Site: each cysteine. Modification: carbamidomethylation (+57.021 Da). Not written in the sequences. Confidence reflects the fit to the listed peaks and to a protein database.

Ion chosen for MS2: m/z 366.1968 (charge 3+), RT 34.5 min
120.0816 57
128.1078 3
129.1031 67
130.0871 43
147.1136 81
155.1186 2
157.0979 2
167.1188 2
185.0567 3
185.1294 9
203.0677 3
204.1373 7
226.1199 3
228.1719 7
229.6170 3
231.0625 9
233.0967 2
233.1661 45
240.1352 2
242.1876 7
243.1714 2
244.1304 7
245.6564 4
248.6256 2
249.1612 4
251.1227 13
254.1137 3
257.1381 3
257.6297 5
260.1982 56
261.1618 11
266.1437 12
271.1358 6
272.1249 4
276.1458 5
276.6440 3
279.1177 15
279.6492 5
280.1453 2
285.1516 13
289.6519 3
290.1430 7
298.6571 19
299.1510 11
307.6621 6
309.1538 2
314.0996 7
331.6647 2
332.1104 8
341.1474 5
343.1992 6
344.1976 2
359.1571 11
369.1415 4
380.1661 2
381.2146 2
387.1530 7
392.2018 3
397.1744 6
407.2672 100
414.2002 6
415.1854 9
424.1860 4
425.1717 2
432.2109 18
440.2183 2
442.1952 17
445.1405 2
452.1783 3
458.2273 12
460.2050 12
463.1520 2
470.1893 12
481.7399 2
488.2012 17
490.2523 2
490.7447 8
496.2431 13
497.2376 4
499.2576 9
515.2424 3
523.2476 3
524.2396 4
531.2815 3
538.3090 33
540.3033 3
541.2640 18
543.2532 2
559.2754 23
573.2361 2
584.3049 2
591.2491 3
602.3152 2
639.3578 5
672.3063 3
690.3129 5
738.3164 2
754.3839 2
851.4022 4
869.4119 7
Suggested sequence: VKDDTMFLK
Probability: 0.99
Close rivals: none
Elemental formula: C49H81N11O15S; Calculated mass: 1095.5634 Da; Precursor error: +4.7 ppm; Share of listed intensity explained: 70%; Source protein: TNF receptor-associated factor 1 (TRAF1, Q13077); Location: 401-409; Species: Homo sapiens; Stretches of unproven order: none
Labelled peaks:
- imm(F), 120.08
- y1-H2O, 129.10
- y1-NH3, 130.09
- y1, 147.11
- internal DD-CO, 203.07
- y3 2+, 204.14
- b2, 228.17
- b4 2+, 229.62
- internal DD, 231.06
- internal TM, 233.10
- internal FL-CO, 233.17
- y2-H2O, 242.19
- y2-NH3, 243.17
- internal KD, 244.13
- internal MF-CO, 251.12
- y2, 260.20
- internal FL, 261.16
- b5-H2O 2+, 271.14
- internal MF, 279.12
- internal DDT-H2O, 314.10
- internal DDT, 332.11
- b3, 343.20
- internal KDD, 359.16
- internal TMF, 380.17
- internal MFL, 392.20
- y3, 407.27
- b4-H2O, 440.22
- b4, 458.23
- internal KDDT, 460.21
- internal DDTM, 463.15
- y8-H2O 2+, 490.25
- y8-NH3 2+, 490.74
- y8 2+, 499.26
- a5, 531.28
- y4, 538.31
- b5-H2O, 541.26
- b5, 559.28
- y5, 639.36
- b6-H2O, 672.31
- b6, 690.31
- y6, 754.38
- y7-H2O, 851.40
- y7, 869.41

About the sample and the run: Sample species: Homo sapiens. The peptide ions were fragmented by HCD.